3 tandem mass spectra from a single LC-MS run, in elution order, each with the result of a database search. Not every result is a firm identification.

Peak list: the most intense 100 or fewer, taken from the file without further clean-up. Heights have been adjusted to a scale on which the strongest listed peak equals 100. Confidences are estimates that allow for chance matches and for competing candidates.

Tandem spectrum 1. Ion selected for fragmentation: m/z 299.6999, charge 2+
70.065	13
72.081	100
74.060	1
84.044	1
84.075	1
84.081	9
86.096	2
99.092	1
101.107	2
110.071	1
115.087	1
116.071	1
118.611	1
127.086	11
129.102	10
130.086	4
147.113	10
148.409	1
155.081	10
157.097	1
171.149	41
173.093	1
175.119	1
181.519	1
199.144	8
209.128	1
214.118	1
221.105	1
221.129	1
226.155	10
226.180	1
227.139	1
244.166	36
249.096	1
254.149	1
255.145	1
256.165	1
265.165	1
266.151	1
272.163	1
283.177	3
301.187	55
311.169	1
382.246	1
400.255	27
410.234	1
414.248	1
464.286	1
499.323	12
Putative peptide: not identified

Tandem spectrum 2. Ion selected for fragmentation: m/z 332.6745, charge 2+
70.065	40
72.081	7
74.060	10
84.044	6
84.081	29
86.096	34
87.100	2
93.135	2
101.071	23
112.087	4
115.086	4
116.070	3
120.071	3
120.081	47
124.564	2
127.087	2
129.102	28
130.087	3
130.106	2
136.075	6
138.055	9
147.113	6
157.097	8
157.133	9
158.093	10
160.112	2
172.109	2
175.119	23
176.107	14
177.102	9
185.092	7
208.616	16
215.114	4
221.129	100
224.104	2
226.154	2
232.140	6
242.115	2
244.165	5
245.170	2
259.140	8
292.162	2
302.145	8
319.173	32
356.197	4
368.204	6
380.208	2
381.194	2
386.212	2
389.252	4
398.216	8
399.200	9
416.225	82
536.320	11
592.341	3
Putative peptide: unidentified

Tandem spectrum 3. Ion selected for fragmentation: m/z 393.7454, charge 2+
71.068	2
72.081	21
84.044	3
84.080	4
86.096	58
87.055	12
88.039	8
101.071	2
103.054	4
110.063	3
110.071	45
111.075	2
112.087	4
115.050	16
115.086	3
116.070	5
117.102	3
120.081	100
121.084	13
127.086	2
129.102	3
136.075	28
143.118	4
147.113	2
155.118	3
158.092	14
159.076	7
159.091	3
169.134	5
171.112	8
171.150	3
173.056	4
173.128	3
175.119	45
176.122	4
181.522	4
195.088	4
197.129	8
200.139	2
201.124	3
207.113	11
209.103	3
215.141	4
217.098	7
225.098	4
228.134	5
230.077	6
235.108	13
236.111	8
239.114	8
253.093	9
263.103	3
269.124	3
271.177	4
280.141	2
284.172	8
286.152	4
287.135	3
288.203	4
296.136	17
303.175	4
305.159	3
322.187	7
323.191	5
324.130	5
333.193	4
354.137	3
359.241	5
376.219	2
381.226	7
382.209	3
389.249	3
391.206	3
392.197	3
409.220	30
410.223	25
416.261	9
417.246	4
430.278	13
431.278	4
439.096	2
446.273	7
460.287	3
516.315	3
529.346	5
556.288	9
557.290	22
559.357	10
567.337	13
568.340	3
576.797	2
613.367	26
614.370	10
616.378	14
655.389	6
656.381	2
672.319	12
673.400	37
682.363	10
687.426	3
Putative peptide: LGSLLQR (highly likely, 95%)
Share of listed intensity explained: 24%
Assigned peaks: 84.044 Imm-Q-17, 86.096 Imm-L/I, 101.071 Imm-Q, 112.087 Imm-R-17, 143.118 a2, 158.092 y1-17, 171.112 b2, 175.119 y1, 176.122 y1 iso1, 286.152 y2-17, 303.175 y2, 416.261 y3, 529.346 y4, 616.378 y5, 655.389 y6-18, 673.400 y6
Further peaks fit a co-eluting peptide: THGIPVTDHPVIER (4+, m/z 393.46): 239.114 b2, 296.136 b3, 409.220 b4, 417.246 y3, 516.315 y4, 613.367 y5

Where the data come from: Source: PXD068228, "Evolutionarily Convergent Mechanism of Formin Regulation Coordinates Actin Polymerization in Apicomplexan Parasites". organism=Toxoplasma gondii ME49. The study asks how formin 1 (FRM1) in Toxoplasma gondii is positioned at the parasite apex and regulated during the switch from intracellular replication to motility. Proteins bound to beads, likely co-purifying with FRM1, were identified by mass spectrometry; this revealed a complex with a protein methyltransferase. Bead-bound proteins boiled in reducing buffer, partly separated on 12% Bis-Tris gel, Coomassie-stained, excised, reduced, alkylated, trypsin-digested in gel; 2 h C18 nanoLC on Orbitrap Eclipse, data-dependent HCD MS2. Sample conditions: strain: ME49; extract: in-gel tryptic digest. Protein digestion was performed with trypsin. Mass spectrometer used: Orbitrap Eclipse.